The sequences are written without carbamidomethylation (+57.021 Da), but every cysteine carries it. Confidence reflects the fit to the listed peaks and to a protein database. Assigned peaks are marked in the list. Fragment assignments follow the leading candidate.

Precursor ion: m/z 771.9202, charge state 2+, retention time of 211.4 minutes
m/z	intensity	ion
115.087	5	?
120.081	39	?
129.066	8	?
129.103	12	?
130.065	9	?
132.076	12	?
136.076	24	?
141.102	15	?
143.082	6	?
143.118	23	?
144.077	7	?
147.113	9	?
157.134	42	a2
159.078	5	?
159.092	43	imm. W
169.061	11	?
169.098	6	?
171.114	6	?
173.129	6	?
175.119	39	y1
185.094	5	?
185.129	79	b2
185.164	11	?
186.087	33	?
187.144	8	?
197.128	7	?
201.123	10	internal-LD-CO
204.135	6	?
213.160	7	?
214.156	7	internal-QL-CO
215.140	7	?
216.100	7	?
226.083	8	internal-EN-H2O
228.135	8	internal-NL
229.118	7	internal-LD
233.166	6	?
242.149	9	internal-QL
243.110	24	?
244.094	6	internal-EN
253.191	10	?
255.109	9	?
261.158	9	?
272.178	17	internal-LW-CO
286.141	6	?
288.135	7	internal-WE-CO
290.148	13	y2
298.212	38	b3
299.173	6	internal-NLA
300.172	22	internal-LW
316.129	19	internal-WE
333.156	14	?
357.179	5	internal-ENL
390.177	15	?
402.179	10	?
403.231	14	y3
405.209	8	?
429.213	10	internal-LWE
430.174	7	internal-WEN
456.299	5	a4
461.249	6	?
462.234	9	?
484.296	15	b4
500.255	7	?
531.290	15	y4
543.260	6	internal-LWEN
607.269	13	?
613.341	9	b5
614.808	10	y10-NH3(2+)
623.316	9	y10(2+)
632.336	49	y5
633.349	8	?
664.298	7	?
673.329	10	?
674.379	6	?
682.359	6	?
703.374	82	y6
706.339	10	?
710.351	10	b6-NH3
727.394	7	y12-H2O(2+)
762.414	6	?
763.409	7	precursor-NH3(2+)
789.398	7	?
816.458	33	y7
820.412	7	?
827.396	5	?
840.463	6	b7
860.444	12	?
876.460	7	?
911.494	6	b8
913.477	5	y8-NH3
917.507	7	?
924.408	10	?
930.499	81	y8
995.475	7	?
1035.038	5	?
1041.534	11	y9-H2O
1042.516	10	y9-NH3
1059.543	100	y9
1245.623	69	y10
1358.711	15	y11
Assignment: ALLWENLATQLDR - high, 99%
Modifications: none | Molecular formula: C69H111N19O21 | Theoretical neutral mass: 1541.8202 Da | Error: +3.7 ppm | Backbone bonds with an ion: 11 of 12 | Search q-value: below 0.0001 | Observed mass: 1541.826 Da | Order not fixed by the main ion series: A1-L2

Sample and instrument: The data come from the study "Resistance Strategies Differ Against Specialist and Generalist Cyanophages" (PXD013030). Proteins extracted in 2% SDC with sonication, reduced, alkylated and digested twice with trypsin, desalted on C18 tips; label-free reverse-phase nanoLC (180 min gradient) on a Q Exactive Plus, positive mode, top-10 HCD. Experimental condition: organism: Synechococcus; treatment: cyanophage infection. The proteins had been digested by trypsin. Fragmentation = HCD.